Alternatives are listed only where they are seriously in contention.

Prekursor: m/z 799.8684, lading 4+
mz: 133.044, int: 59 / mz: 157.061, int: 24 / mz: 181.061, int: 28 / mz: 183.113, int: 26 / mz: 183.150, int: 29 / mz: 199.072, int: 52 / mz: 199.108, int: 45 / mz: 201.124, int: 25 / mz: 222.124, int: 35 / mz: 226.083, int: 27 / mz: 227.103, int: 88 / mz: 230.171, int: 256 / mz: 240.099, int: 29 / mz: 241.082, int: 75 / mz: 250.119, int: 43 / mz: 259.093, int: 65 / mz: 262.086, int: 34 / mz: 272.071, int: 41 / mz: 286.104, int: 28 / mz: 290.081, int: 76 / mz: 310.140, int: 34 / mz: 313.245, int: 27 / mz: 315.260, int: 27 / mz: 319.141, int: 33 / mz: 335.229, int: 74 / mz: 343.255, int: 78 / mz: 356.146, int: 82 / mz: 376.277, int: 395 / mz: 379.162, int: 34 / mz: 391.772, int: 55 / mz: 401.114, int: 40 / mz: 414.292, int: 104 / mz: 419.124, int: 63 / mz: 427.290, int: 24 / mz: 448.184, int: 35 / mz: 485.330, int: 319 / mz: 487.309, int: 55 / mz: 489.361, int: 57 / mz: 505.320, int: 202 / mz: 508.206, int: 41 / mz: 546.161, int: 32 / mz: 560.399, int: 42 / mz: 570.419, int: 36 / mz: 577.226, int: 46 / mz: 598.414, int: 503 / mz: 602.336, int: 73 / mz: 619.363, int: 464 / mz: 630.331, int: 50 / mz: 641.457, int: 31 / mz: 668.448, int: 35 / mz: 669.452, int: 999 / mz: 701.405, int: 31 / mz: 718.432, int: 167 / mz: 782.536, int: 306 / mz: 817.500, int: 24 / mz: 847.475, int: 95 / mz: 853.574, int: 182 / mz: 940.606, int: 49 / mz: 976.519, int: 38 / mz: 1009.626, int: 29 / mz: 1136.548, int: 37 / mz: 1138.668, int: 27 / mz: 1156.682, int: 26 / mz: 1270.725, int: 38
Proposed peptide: [TMT6plex]-LAALALASSENS[Phospho]ST[Phospho]PEEC[Carbamidomethyl]EEVNEK[TMT6plex]
Match probability: 40%
Alternative assignments: [TMT6plex]-LAALALASSENSS[Phospho]T[Phospho]PEEC[Carbamidomethyl]EEVNEK[TMT6plex] [40%]; [TMT6plex]-LAALALASSENS[Phospho]S[Phospho]TPEEC[Carbamidomethyl]EEVNEK[TMT6plex] [15%]
The site of the modification is ambiguous.
Protein match: Nucleolar protein 56 (Nop56, Q9D6Z1)
Protein's organism: Mus musculus
Annotated peaks (top candidate):
imm. C(cam) 133.044
int. PE-CO 199.108
int. PE 227.103
whole tag 230.171
int. EE-H2O 241.082
int. EE 259.093
int. EC[Carbamidomethyl]-CO 262.086
int. EC[Carbamidomethyl]-H2O 272.071
int. EC[Carbamidomethyl] 290.081
a_1 315.260
b_1 343.255
int. PEE 356.146
y_1 376.277
int. EEC[Carbamidomethyl]-H2O 401.114
b_2 414.292
int. EEC[Carbamidomethyl] 419.124
b_3 485.330
y_2-H2O 487.309
y_2 505.320
a_4 570.419
b_4 598.414
y_3-NH3 602.336
y_3 619.363
a_5 641.457
b_5 669.452
y_4-NH3 701.405
y_4 718.432
b_6 782.536
y_5 847.475
b_7 853.574
b_8 940.606
y_6 976.519
b_9-H2O 1009.626
y_7 1136.548
b_10-H2O 1138.668
b_10 1156.682
b_11 1270.725

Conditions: Taxon: Mus musculus. Recorded for this sample: strain: C57BL/6J; material: pancreatic islets.